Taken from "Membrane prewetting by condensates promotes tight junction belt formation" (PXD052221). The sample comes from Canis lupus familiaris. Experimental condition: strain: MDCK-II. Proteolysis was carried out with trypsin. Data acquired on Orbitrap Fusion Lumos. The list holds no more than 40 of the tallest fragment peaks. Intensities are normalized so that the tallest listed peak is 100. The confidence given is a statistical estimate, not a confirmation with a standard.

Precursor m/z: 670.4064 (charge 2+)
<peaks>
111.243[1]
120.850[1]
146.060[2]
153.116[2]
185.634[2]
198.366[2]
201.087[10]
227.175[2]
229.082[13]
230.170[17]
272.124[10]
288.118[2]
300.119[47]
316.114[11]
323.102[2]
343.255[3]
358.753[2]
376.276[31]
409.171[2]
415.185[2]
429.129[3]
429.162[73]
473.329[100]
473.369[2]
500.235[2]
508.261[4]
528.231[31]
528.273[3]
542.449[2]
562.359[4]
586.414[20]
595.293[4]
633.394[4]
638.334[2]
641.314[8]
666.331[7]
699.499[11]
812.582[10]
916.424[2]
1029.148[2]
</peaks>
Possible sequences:
#1 (+42.01)-ADAEVLILPK(+229.16) - 99%
Elemental formula: C59[13C]4H107N12[15N]O18
Error: +1.6 ppm
Matched intensity: 87%
Cleavages seen: 8 of 9
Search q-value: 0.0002
Source protein: H/ACA ribonucleoprotein complex subunit DKC1 (A0A8C0TMC8)
Organism: Canis lupus
Order not fixed by the main ion series: A1-D2
Marked peaks: {"473.329": "y(2)", "429.162": "b(4)", "300.119": "b(3)", "376.276": "y(1)", "528.231": "b(5)", "586.414": "y(3)", "230.170": "whole tag", "229.082": "b(2)", "316.114": "internal DAE", "699.499": "y(4)", "201.087": "a(2)", "812.582": "y(5)", "272.124": "a(3)", "641.314": "b(6)", "500.235": "a(5)", "227.175": "internal LI", "415.185": "internal DAEV"}